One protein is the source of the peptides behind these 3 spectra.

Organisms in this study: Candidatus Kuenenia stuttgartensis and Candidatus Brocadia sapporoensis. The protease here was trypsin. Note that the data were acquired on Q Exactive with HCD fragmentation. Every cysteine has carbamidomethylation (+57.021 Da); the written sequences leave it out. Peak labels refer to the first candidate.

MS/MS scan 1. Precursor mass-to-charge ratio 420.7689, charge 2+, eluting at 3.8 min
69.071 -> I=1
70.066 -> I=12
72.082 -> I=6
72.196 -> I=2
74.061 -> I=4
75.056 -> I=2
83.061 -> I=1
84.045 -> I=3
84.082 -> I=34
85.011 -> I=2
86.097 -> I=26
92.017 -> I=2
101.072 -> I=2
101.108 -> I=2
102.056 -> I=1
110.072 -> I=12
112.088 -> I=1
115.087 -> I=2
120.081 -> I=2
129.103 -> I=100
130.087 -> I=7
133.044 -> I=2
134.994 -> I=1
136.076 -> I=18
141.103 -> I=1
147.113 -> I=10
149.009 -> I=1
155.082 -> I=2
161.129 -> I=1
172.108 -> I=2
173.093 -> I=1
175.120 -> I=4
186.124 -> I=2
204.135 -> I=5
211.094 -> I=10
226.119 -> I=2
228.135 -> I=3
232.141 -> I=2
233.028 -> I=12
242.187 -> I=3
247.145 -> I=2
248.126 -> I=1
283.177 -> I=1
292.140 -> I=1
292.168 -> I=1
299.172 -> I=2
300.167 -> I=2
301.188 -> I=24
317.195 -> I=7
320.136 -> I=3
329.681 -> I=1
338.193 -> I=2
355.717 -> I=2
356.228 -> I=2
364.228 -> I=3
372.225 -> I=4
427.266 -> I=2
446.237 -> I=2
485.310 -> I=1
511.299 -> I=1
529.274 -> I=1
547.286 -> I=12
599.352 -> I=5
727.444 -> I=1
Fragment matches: {"70.066": "imm P", "84.082": "imm K-NH3", "86.097": "imm L/I", "101.108": "imm K", "129.103": "y1-H2O", "130.087": "y1-NH3", "147.113": "y1", "186.124": "y2-H2O", "204.135": "y2", "226.119": "internal APG", "242.187": "b2", "283.177": "y3-H2O", "299.172": "internal NLA", "301.188": "y3", "355.717": "y7-NH3++", "356.228": "b3", "364.228": "y7++", "372.225": "y4", "427.266": "internal KNLA", "485.310": "y5", "599.352": "y6", "727.444": "y7"}
First choice: IKNLAPGK
Confidence: 0.99

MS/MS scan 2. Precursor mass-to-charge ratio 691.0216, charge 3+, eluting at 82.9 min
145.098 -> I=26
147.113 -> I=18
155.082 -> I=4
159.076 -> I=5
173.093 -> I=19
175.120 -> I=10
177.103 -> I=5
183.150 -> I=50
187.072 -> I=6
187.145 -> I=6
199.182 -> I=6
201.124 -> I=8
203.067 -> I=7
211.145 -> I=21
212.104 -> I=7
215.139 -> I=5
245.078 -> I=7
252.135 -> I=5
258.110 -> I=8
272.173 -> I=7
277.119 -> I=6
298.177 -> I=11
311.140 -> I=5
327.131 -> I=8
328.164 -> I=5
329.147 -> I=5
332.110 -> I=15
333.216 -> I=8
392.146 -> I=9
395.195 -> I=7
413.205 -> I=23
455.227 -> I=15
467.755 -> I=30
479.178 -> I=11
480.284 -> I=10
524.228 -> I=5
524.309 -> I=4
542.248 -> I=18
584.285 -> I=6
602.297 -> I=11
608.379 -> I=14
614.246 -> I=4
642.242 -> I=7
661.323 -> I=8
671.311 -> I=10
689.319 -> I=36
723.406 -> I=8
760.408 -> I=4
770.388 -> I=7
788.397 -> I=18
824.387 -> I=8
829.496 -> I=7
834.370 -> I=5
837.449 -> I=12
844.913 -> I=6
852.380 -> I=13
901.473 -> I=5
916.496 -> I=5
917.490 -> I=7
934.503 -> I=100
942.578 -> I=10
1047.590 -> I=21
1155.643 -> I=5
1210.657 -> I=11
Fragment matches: {"145.098": "a2", "147.113": "y1", "155.082": "b2-H2O", "173.093": "b2", "252.135": "b3-H2O", "298.177": "internal PLS", "327.131": "internal PND", "332.110": "internal SDE", "333.216": "y3", "392.146": "internal DEF", "413.205": "internal PLSD", "455.227": "internal PNDK", "467.755": "y8++", "479.178": "internal SDEF", "480.284": "y4", "542.248": "internal PLSDE", "602.297": "internal PNDKF", "608.379": "y5", "689.319": "internal PLSDEF", "723.406": "y6", "837.449": "y7", "844.913": "y14++", "916.496": "y8-H2O", "934.503": "y8", "1047.590": "y9", "1210.657": "y10"}
First choice: ATPLSDEFYLPNDKFSVK
Confidence: 0.99

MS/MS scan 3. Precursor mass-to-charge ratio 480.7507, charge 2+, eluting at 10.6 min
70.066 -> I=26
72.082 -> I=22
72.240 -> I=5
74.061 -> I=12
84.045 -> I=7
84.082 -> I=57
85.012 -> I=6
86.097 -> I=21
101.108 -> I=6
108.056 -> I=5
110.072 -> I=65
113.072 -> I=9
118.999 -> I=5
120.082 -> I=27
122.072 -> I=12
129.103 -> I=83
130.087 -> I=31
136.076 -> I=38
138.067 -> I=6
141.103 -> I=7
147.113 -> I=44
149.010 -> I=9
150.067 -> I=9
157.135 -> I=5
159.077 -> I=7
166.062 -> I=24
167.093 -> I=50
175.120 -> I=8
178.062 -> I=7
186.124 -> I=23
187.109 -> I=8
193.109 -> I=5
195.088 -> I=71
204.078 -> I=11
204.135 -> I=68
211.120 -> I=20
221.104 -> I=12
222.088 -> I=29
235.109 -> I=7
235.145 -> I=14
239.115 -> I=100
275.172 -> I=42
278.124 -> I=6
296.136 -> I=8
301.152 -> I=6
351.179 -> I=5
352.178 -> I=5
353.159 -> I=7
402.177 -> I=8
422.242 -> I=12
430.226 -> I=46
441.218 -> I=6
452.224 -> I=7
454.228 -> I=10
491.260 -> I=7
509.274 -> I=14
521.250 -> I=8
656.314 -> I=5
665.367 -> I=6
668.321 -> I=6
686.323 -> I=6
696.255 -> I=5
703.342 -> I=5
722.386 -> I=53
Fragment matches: {"72.082": "imm V", "74.061": "a1", "84.082": "imm K-NH3", "101.108": "imm K", "110.072": "imm H", "120.082": "imm F", "129.103": "y1-H2O", "130.087": "y1-NH3", "147.113": "y1", "167.093": "internal HG-CO", "186.124": "y2-H2O", "187.109": "y2-NH3", "195.088": "internal HG", "204.135": "y2", "211.120": "a2", "221.104": "b2-H2O", "235.109": "internal SF", "239.115": "b2", "275.172": "y3", "278.124": "b3-H2O", "296.136": "b3", "301.152": "internal GGVS", "351.179": "internal HGGV", "353.159": "b4", "422.242": "y4", "430.226": "y9++", "452.224": "b5", "491.260": "y5-H2O", "509.274": "y5", "521.250": "b6-H2O", "665.367": "y7", "668.321": "b7-H2O", "686.323": "b7", "722.386": "y8"}
First choice: THGGVSFAGK
Confidence: 0.99

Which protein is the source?
Hypothetical cytochrome protein (KSMBR1_0333, Q1Q4U6, Kuenenia stuttgartiensis).

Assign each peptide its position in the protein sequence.
IKNLAPGK (106-113), ATPLSDEFYLPNDKFSVK (118-135), THGGVSFAGK (239-248).

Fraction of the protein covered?
6%, that is 36 of 617 residues.